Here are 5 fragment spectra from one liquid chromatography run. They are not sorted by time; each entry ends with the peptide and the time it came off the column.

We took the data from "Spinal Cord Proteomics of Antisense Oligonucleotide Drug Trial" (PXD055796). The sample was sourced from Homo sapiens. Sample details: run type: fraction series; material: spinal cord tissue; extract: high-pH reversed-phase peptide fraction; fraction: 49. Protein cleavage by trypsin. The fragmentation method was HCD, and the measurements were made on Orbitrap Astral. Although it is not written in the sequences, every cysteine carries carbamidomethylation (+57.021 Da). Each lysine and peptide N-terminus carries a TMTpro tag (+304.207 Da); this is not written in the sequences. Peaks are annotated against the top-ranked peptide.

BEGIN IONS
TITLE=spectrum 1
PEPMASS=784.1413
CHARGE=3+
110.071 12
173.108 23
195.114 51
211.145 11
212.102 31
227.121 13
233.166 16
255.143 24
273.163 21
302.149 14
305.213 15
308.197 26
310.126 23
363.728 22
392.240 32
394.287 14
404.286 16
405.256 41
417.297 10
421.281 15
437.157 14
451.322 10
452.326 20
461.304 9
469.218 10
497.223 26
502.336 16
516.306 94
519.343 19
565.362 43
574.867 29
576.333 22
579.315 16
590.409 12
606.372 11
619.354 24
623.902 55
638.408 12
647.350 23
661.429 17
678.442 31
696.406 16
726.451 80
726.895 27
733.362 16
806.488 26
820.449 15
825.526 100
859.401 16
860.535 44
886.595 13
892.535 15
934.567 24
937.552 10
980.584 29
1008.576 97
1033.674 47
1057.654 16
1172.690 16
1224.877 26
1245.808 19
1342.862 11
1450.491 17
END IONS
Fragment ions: 212.102 (internal GPG), 305.213 (cleaved tag), 308.197 (internal PPL), 421.281 (internal PPLL), 451.322 (y1), 516.306 (b3), 565.362 (y2), 574.867 (y7^2), 661.429 (y3-17), 678.442 (y3), 726.451 (b5), 825.526 (y4), 937.552 (b8), 980.584 (a9), 1008.576 (b9), 1245.808 (y8), 1342.862 (y9)
Leading candidate: GPGPLGPGAPPPLLFLNK - 0.99
RT (min): 14.5

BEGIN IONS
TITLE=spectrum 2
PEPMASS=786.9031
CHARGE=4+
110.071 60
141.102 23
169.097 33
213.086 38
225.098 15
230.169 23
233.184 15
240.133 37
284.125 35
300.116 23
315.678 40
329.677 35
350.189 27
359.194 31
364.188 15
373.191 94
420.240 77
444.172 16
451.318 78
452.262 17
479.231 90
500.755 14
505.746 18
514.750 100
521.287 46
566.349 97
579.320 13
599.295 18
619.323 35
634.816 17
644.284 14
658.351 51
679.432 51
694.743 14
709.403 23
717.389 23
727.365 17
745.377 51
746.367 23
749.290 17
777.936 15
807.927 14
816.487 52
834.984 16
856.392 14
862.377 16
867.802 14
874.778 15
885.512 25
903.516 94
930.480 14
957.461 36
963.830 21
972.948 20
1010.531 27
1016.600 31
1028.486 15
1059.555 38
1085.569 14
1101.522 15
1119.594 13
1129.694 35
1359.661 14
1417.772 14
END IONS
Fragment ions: 110.071 (imm H), 141.102 (internal AP-28), 169.097 (internal AP), 213.086 (internal PD), 225.098 (internal HS), 240.133 (internal APA), 284.125 (internal PDA), 300.116 (internal SPD), 329.677 (b3^2), 364.188 (b4-18^2), 373.191 (b4^2), 420.240 (b1), 451.318 (y1), 452.262 (y5^2), 479.231 (b6^2), 505.746 (b7-18^2), 514.750 (b7^2), 521.287 (b2), 566.349 (y2), 658.351 (b3), 679.432 (y3), 727.365 (b4-18), 745.377 (b4), 807.927 (y12-18^2), 816.487 (y4), 885.512 (y5-18), 903.516 (y5), 930.480 (y15-18^2), 957.461 (b6), 972.948 (b17^2), 1010.531 (y17^2), 1016.600 (y6), 1028.486 (b7), 1085.569 (y19-18^2), 1129.694 (y7)
Leading candidate: DTHSPDAPAASGTSESEALISHLDK - 0.99
RT (min): 6.4

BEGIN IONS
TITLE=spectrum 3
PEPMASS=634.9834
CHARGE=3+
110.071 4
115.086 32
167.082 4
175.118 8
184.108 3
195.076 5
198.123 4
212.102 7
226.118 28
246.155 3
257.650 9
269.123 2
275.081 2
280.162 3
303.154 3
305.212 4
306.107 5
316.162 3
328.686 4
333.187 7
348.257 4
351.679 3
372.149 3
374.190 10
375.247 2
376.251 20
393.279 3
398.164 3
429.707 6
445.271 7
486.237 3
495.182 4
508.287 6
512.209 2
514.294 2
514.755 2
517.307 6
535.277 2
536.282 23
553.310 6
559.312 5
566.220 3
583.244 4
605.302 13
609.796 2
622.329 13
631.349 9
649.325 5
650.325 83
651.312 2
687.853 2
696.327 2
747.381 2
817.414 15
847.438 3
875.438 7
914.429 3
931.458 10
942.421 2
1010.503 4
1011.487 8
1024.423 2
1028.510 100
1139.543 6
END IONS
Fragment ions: 175.118 (y1), 184.108 (internal NP-28), 198.123 (internal PQ-28), 212.102 (internal NP), 226.118 (internal PQ), 246.155 (y2), 269.123 (internal PNG), 275.081 (internal CN), 305.212 (cleaved tag), 316.162 (y3-17), 333.187 (y3), 348.257 (a1), 372.149 (internal GENA), 376.251 (b1), 398.164 (internal PNGE), 508.287 (a2), 512.209 (internal PNGEN), 514.755 (y10^2), 517.307 (y5), 536.282 (b2), 583.244 (internal PNGENA), 622.329 (a3), 631.349 (y6), 650.325 (b3), 747.381 (b4), 817.414 (y8), 847.438 (a5), 875.438 (b5), 914.429 (y9-17), 931.458 (y9), 1010.503 (y10-18), 1011.487 (y10-17), 1028.510 (y10), 1139.543 (y11-17)
Leading candidate: ACNPQPNGENAISAR - 0.99
RT (min): 1.8

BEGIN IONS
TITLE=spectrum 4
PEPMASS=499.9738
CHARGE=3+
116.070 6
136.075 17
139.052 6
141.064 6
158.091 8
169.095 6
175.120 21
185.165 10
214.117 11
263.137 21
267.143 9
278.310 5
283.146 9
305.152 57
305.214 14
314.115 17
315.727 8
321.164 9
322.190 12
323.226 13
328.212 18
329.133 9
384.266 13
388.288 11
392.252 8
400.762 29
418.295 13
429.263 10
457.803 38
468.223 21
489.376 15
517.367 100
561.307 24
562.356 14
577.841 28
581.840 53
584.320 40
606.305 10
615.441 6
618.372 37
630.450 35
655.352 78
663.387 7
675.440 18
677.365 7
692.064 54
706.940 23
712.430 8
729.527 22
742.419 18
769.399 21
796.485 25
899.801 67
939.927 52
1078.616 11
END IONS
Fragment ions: 136.075 (imm Y), 158.091 (y1-17), 175.120 (y1), 305.214 (cleaved tag), 322.190 (y2), 418.295 (b1), 468.223 (y3-17), 489.376 (a2), 517.367 (b2), 584.320 (y4), 630.450 (b3), 655.352 (y5), 729.527 (b4), 769.399 (y6)
Leading candidate: LVLVNAVYFR - 0.99
RT (min): 12.9

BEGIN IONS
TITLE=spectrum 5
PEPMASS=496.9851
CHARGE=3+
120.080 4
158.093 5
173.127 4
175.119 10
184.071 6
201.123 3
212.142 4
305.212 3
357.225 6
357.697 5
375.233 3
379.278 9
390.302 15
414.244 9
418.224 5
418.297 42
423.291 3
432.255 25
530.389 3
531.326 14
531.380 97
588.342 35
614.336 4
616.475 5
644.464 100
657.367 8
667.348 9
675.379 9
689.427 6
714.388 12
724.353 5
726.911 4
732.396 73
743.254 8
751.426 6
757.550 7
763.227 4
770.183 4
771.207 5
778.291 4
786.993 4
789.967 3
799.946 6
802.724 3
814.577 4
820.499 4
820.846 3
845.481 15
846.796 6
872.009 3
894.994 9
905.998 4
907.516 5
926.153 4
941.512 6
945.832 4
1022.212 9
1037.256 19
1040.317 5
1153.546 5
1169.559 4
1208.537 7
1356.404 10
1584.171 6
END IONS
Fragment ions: 158.093 (y1-17), 173.127 (internal TV-28), 175.119 (y1), 201.123 (internal TV), 305.212 (cleaved tag), 357.225 (y3-18), 357.697 (y8-18^2), 375.233 (y3), 390.302 (a1), 414.244 (y4-18), 418.297 (b1), 432.255 (y4), 531.326 (y5), 531.380 (b2), 588.342 (y6), 616.475 (a3), 644.464 (b3), 657.367 (y7-18), 675.379 (y7), 714.388 (y8-18), 732.396 (y8), 757.550 (b4), 814.577 (b5), 845.481 (y9)
Leading candidate: LLLLGSGVGTVR - 0.99
RT (min): 11.6